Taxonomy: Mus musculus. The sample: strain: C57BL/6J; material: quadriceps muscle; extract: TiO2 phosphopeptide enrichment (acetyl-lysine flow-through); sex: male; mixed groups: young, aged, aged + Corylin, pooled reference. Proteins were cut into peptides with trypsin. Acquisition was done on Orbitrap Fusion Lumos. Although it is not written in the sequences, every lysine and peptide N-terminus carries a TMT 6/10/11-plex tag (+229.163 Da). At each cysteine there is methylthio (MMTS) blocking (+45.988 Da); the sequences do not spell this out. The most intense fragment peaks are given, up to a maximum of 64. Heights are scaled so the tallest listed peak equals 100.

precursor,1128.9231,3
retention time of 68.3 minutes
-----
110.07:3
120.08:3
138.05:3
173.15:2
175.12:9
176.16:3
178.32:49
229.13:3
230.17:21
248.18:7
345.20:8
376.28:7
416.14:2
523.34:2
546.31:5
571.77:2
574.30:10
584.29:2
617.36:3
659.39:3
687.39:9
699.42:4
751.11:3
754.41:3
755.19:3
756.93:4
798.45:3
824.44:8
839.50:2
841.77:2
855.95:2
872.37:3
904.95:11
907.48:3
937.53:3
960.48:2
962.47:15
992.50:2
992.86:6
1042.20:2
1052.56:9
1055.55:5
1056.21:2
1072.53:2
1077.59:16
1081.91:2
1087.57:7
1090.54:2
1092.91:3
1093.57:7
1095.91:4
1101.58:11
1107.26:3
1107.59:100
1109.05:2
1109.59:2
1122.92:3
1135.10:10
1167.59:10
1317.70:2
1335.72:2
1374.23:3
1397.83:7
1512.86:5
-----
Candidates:
1. DTQLHLDDALRGQ[+0.9840]DDLKEQLAM[+15.9949]VER, 85%
PTMs: deamidation on Q13 and oxidation on M22
Molecular formula: C137[13C]8H240N38[15N]2O50S
Calculated monoisotopic mass: 3383.7397 Da
Precursor error: +2.3 ppm
Cleavages seen: 11 of 24
Protein: Myosin-4 (Myh4, Q5SX39)
Residues: 1656-1680
Species: Mus musculus
Order taken from the database: T2-Q3, A9-R11, G12-D14, L16-E24
Fragment assignments: 110.07 [imm. H]; 175.12 [y1+]; 230.17 [tag ion]; 345.20 [b1+]; 546.31 [a3+]; 574.30 [b3+]; 584.29 [b8++]; 659.39 [a4+]; 687.39 [b4+]; 754.41 [b11++]; 798.45 [y7-CH4SO+]; 824.44 [b5+]; 904.95 [b14++]; 937.53 [b6+]; 962.47 [b15++]; 1052.56 [b7+]; 1077.59 [y17-CH4SO++]; 1107.59 [parent-CH4SO+++]; 1109.59 [y17++]; 1122.92 [parent-H2O+++]; 1167.59 [b8+]; 1374.23 [b20-NH3++]; 1397.83 [y10-CH4SO+]; 1512.86 [y11-CH4SO+]